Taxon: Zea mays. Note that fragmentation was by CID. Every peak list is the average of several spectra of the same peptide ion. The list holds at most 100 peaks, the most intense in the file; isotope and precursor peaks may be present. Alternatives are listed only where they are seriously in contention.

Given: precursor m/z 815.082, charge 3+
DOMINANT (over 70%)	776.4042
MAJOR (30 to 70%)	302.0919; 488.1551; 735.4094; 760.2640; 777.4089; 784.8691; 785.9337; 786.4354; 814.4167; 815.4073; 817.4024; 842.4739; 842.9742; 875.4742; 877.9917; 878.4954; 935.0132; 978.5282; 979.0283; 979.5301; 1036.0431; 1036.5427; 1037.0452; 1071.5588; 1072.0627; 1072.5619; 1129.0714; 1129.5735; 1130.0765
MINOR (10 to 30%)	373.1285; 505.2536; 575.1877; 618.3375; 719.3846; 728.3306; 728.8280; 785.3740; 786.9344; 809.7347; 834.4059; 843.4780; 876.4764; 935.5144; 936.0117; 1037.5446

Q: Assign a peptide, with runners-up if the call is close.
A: DADADSNALTRPVELVGTLGSVDK
Confidence in the match: almost certain, 99%

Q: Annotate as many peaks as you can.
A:
302.0919 → b3
373.1285 → b4
488.1551 → b5
505.2536 → y5
575.1877 → b6
618.3375 → y6
719.3846 → y7
728.3306 → b14^2+
728.8280 → b14^2+ isotope
735.4094 → y14^2+
760.2640 → b8
776.4042 → y8
777.4089 → y8 isotope
784.8691 → b15^2+
785.3740 → b15^2+ isotope
785.9337 → y15^2+
786.4354 → y15^2+ isotope
786.9344 → y15^2+ 2nd isotope
834.4059 → b16^2+
842.4739 → y16^2+
842.9742 → y16^2+ isotope
843.4780 → y16^2+ 2nd isotope
875.4742 → y9
876.4764 → y9 isotope
877.9917 → y17^2+
878.4954 → y17^2+ isotope
935.0132 → y18^2+
935.5144 → y18^2+ isotope
936.0117 → y18^2+ 2nd isotope
978.5282 → y19^2+
979.0283 → y19^2+ isotope
979.5301 → y19^2+ 2nd isotope
1036.0431 → y20^2+
1036.5427 → y20^2+ isotope
1037.0452 → y20^2+ 2nd isotope
1037.5446 → y20^2+ 3rd isotope
1071.5588 → y21^2+
1072.0627 → y21^2+ isotope
1072.5619 → y21^2+ 2nd isotope
1129.0714 → y22^2+
1129.5735 → y22^2+ isotope
1130.0765 → y22^2+ 2nd isotope

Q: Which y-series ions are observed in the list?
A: y5, y6, y7, y8, y9, y14, y15, y16, y17, y18, y19, y20, y21 and y22.

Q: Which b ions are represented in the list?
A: b3, b4, b5, b6, b8, b14, b15 and b16.